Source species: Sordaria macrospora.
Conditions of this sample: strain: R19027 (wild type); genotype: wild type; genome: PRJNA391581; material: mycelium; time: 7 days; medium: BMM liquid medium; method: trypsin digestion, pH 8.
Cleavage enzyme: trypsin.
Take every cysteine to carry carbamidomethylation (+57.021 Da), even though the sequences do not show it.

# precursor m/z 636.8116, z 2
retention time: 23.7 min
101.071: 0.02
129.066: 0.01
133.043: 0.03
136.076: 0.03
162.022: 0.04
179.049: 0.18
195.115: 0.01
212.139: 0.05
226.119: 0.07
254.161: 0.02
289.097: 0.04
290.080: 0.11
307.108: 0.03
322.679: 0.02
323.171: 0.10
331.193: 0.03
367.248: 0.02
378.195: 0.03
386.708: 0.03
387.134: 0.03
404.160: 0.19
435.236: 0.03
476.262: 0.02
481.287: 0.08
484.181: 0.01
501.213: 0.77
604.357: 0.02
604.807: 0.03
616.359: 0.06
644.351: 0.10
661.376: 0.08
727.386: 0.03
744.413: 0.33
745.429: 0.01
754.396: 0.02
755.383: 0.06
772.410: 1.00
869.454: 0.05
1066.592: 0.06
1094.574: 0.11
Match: RPLNYQPPQC
Estimated confidence: near certain, 99%
Elemental formula: C55H85N17O16S; Monoisotopic mass: 1271.6081 Da; Intensity explained: 89%; Taxon: Sordaria macrospora; Order not shown by the fragments: R1-P2
Annotation:
Q immonium: 101.07
C(cam) immonium: 133.04
Y immonium: 136.08
y1: 179.05
int PP: 195.12
int QP: 226.12
b2: 254.16
y2-H2O: 289.10
y2-NH3: 290.08
y2: 307.11
b5++: 322.68
int QPP: 323.17
b3: 367.25
b6-NH3++: 378.20
b6++: 386.71
y3-NH3: 387.13
y3: 404.16
b7++: 435.24
b4: 481.29
y4: 501.21
a5: 616.36
b5: 644.35
a6: 744.41
b6-H2O: 754.40
b6-NH3: 755.38
b6: 772.41
b9: 1094.57